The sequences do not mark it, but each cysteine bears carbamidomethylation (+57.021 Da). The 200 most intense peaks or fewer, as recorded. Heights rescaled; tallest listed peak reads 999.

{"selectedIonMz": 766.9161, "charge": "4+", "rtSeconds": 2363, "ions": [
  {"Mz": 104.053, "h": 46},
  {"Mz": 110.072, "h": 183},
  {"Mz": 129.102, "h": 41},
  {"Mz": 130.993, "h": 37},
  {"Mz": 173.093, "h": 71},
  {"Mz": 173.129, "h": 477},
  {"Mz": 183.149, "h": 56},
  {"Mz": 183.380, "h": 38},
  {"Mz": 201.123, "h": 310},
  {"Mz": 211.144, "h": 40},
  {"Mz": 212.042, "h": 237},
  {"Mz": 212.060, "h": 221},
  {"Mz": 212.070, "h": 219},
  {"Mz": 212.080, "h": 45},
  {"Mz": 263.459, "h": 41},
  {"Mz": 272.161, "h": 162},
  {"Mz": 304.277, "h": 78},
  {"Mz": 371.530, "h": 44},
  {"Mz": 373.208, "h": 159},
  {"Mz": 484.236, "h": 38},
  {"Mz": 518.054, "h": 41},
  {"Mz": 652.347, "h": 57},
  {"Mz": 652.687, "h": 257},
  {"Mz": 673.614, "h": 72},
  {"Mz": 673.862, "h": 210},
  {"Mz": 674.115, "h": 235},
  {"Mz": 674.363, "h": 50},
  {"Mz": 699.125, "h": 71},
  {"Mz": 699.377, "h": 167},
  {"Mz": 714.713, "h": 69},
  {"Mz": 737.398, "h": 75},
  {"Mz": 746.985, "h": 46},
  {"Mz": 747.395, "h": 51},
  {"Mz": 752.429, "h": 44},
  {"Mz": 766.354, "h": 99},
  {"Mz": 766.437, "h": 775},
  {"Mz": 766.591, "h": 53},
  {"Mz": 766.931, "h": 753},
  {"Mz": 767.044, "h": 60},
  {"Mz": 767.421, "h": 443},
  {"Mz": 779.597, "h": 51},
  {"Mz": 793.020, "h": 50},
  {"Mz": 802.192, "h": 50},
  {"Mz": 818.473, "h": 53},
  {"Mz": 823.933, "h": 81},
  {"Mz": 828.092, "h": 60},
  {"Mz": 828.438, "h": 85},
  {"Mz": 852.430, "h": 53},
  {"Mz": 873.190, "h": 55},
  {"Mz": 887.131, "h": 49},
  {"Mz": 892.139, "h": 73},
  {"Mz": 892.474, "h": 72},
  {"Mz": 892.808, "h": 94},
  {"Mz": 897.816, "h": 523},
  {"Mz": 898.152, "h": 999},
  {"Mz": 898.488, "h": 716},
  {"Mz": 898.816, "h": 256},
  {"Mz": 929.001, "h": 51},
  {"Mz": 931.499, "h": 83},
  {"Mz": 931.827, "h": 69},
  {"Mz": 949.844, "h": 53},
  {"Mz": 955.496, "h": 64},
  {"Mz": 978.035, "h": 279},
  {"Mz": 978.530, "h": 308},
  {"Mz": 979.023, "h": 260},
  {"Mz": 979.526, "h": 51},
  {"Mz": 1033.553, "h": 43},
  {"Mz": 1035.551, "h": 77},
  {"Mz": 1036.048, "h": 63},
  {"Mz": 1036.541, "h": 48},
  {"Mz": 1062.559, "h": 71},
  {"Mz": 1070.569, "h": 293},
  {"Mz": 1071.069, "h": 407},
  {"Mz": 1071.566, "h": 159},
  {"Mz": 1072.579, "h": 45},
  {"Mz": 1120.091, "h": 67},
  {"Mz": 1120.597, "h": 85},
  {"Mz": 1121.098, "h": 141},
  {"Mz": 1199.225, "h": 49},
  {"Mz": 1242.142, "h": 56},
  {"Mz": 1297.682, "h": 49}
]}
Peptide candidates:
#1 TVATPLNQVANPNSAIFGGARPREEVVQK at M+1: moderate
#2 TVATPLN(deam)QVANPNSAIFGGARPREEVVQK: very weak
From protein: Eukaryotic translation initiation factor 4H (EIF4H, Q15056)
Protein positions: 217-245
Peaks accounted for under the best match: 898.15 -> y25 3+ M+1; 898.49 -> y25 3+ M+2; 897.82 -> y25 3+; 173.13 -> a2; 1071.07 -> y20 2+ M+1; 201.12 -> b2; 978.53 -> y18 2+ M+1; 1070.57 -> y20 2+; 978.04 -> y18 2+; 652.69 -> y18 3+ M+1; 898.82 -> y25 3+ M+3; 272.16 -> b3; 373.21 -> b4; 1071.57 -> y20 2+ M+2; 1121.10 -> y21 2+ M+2; 1120.60 -> y21 2+ M+1; 931.50 -> y26 3+; 931.83 -> y26 3+ M+1; 1120.09 -> y21 2+; 652.35 -> y18 3+; 1297.68 -> y24 2+; 129.10 -> y1-H2O

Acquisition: Species sampled: Homo sapiens. Deep site-specific mapping of SUMO2/3 acceptor lysines in human U2OS cells using a lysine-deficient (K0) SUMO enrichment strategy, with analysis of co-modification by phosphorylation and other PTMs. Replicate preparations in several series were analysed both unfractionated and as peptide fractions. The sample: strain: U2OS; material: cells; method: Q Exactive HF; fraction: F6. Digestion: trypsin. Frag. method: HCD.